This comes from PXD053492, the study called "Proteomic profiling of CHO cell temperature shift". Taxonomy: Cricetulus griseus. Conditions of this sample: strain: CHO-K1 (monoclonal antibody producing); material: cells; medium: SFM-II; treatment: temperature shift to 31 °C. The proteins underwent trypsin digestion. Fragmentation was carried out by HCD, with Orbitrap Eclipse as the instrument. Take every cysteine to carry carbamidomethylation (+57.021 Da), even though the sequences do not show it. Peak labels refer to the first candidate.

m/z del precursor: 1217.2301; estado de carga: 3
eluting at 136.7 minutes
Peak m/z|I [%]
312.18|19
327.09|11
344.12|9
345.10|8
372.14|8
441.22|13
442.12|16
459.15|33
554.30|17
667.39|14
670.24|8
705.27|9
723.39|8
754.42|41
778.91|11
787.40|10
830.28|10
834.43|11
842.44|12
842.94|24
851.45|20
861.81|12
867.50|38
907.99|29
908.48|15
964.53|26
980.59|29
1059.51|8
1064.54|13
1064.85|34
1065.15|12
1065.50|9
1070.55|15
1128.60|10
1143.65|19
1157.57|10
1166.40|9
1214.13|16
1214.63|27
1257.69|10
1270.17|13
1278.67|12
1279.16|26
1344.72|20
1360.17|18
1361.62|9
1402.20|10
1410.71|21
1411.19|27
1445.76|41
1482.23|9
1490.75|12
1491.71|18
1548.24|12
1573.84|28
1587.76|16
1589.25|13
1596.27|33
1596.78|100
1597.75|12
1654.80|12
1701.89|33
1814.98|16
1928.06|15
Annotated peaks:
312.18	y2 +HR
441.22	y3 +E
554.30	y4 +L
667.39	y5 +L
754.42	y6 +S
867.50	y7 +L
980.59	y8 +L
1143.65	y9 +Y
1257.69	y10 +N
1344.72	y11 +S
1445.76	y12 +T
723.39	y12++
1573.84	y13 +Q
1701.89	y14 +Q
851.45	y14++
1814.98	y15 +L
907.99	y15++
1928.06	y16 +L
964.53	y16++
1214.13	y21++
1278.67	y22++ +E
1360.17	y23++ +Y
1410.71	y24++ +T
1490.75	y25++ +C
1596.27	y27++ +PN
344.12	b3 +NDN
459.15	b4 +D
670.24	b6 +PN
830.28	b7 +C
778.91	y13-NH3++
842.44	y14-H2O++
842.94	y14-NH3++
1402.20	y24-NH3++
1482.23	y25-NH3++
1587.76	y27-NH3++
327.09	b3-NH3
442.12	b4-NH3
345.10	int DND
1214.63	y21++ 13C
1279.16	y22++ 13C
1596.78	y27++ 13C
Rank 1: NDNDPNCTYEGDNNVLLQQTSNYLLSLLEHR, 99%
PTMs: only the fixed ones
Calculated mass: 3648.6751 Da
Mass error: -1.8 ppm
Explained intensity: 74%
Cleavages seen: 22 of 30
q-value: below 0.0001
Protein: Peroxisomal acyl-coenzyme A oxidase 3 (Acox3, A0A9J7EZI5)
Position in protein: 544-574
Organism: Cricetulus griseus
Residues whose order the peaks leave open: N1-N3, P5-N6, G11-V15, H30-R31